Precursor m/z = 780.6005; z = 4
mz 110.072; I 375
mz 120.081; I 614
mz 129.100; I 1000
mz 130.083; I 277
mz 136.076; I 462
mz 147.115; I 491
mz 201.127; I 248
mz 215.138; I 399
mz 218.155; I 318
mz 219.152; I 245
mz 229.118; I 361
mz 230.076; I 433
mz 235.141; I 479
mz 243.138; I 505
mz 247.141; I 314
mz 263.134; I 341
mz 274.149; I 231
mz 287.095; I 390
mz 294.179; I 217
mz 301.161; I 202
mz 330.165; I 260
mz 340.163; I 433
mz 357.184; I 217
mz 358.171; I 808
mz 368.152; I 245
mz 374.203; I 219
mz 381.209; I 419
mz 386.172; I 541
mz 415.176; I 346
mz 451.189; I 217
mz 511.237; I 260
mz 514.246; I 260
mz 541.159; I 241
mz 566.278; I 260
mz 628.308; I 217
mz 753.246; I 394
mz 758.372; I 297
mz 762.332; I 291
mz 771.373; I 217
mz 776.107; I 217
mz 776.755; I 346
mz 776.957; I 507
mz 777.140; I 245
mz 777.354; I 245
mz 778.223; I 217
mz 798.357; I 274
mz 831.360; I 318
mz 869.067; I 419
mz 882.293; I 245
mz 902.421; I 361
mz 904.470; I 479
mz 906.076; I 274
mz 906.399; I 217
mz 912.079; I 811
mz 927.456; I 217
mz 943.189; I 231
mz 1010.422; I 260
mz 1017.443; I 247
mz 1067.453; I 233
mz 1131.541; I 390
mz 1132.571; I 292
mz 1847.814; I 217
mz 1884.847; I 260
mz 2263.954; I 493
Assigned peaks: 110.072 imm H, 120.081 imm F, 147.115 y1, 230.076 b3, 287.095 b4, 330.165 int. VET, 358.171 a5, 368.152 b5-H2O, 386.172 b5, 776.107 p-H2O++++, 798.357 y18+++, 831.360 y19+++, 869.067 y20+++, 882.293 y5, 912.079 y21+++, 1017.443 y15++, 1847.814 y13, 2263.954 y17
Candidates:
  GGDGVELVETEGEGHVFHLFKPDC(gsh)DK, less likely
Measured neutral mass: 3118.373 Da

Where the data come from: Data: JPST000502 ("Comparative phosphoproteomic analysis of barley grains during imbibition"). Recorded for this sample: organism: Hordeum vulgare; strain: Golden Promise; material: embryo; extract: phosphopeptide enrichment (HAMMOC, titania). Digestion protease: trypsin. Data were collected on TripleTOF 5600.